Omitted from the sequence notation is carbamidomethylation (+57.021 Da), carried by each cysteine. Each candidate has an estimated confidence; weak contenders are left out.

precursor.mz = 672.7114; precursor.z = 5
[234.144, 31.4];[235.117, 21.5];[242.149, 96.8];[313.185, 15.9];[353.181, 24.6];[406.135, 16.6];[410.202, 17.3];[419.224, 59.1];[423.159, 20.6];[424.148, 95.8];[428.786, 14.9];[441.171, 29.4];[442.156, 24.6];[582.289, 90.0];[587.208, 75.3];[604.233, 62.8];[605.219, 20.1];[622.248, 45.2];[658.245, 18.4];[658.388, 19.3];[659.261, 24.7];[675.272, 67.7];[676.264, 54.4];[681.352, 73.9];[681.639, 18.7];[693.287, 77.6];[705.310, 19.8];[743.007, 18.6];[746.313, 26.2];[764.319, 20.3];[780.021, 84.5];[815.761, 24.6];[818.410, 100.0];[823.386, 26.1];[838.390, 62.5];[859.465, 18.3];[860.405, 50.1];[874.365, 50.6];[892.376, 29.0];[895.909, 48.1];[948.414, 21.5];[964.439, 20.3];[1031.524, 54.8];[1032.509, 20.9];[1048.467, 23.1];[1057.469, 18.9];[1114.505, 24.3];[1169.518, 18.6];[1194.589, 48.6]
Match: QGDGTYAAQIQLADHN(+0.98)GETGHYNVHVYGQSK - 0.95
Modifications: deamidation on N16 | Theoretical neutral mass: 3358.5239 Da | Matched intensity: 70% | Backbone bonds with an ion: 17 of 30 | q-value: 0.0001 | Measured neutral mass: 3358.521 Da | Order not fixed by the main ion series: Q1-Y6, I10-Q11, G17-H21, N23-V24, G28-Q29, S30-K31
Peaks accounted for: 234.144 -> y2+ +SK, 419.224 -> y4+ +GQ, 582.289 -> y5+ +Y, 681.352 -> y6+ +V, 818.410 -> y7+ +H, 1031.524 -> y9+ +NV, 1194.589 -> y10+ +Y, 838.390 -> y15++, 895.909 -> y16++ +N(+0.98), 964.439 -> y17++ +H, 681.639 -> y18+++ +D, 1057.469 -> y19++ +A, 705.310 -> y19+++, 743.007 -> y20+++ +L, 823.386 -> y22+++ +IQ, 622.248 -> b6+, 693.287 -> b7+ +A, 764.319 -> b8+ +A, 892.376 -> b9+ +Q, 1048.467 -> y19-H2O++, 1169.518 -> y21-NH3++, 441.171 -> b5-H2O+, 442.156 -> b5-NH3+, 604.233 -> b6-H2O+, 605.219 -> b6-NH3+, 675.272 -> b7-H2O+, 676.264 -> b7-NH3+, 746.313 -> b8-H2O+, 874.365 -> b9-H2O+, 242.149 -> internal-QI, 313.185 -> internal-AQI

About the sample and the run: The sample was taken from Streptococcus mutans serotype C. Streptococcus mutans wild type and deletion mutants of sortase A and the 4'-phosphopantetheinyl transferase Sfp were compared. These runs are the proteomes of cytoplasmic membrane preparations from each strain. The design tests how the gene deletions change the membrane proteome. Conditions of this sample: material: cytoplasmic membrane; medium: Terleckyj defined medium; genotype: srtA deletion. Digest: trypsin. The data come from Q Exactive HF.